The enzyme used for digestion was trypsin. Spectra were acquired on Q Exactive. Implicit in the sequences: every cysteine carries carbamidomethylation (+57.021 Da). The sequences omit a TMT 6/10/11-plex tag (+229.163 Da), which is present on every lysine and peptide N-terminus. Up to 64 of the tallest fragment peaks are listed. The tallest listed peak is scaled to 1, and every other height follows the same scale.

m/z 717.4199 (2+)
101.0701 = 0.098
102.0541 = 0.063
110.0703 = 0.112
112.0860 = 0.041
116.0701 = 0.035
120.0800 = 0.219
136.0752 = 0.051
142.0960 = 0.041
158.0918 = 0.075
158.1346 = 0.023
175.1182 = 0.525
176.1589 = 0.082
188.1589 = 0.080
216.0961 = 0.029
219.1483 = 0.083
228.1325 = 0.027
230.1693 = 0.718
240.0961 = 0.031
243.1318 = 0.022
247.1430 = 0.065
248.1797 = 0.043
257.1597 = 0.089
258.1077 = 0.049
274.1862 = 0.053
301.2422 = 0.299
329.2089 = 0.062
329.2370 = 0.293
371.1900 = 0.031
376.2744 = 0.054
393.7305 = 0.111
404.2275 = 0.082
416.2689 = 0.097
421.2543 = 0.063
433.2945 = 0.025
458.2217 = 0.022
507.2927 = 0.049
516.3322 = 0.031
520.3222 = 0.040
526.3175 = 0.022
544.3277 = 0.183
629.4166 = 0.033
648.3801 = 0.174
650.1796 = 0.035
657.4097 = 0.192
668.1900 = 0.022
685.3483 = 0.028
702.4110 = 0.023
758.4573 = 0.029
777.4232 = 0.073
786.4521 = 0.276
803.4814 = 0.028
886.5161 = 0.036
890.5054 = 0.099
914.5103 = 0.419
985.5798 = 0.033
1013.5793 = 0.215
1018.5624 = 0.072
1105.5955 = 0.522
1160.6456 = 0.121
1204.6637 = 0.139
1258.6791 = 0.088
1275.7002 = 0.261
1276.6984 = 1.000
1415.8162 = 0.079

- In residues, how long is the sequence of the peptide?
  Residue count: 10.

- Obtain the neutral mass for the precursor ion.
  1432.825 Da; that is (m/z − 1.00728) times 2.

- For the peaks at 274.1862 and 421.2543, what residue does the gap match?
  For a gap of 147.0681, the match is phenylalanine (F), with residue mass 147.0684.

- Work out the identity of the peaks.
  y(1) 175.1182; y(2) 274.1862; y(3) 421.2543; y(4) 520.3222; y(5) 648.3801; y(6) 777.4232; y(7) 890.5054; y(8) 1018.5624; y(9) 1105.5955; b(1) 329.2370; b(2) 416.2689; b(3) 544.3277; b(4) 657.4097; b(5) 786.4521; b(6) 914.5103; b(7) 1013.5793; b(8) 1160.6456; y(1)-NH3 158.0918; y(2)-NH3 257.1597; y(3)-NH3 404.2275; b(3)-H2O 526.3175; a(1) 301.2422; a(3) 516.3322; a(4) 629.4166; a(5) 758.4573; a(6) 886.5161; a(7) 985.5798; int. SQ 216.0961; int. VF-CO 219.1483; int. QV 228.1325; int. EQ-H2O 240.0961; int. LE 243.1318; int. VF 247.1430; int. EQ 258.1077; int. QLE 371.1900; int. SQLE 458.2217; Q immonium 101.0701; E immonium 102.0541; R-NH3 immonium 112.0860; F immonium 120.0800; intact tag 230.1693

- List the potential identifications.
  VSQLEQVFVR
Probability: 99%
Alternatives: nothing close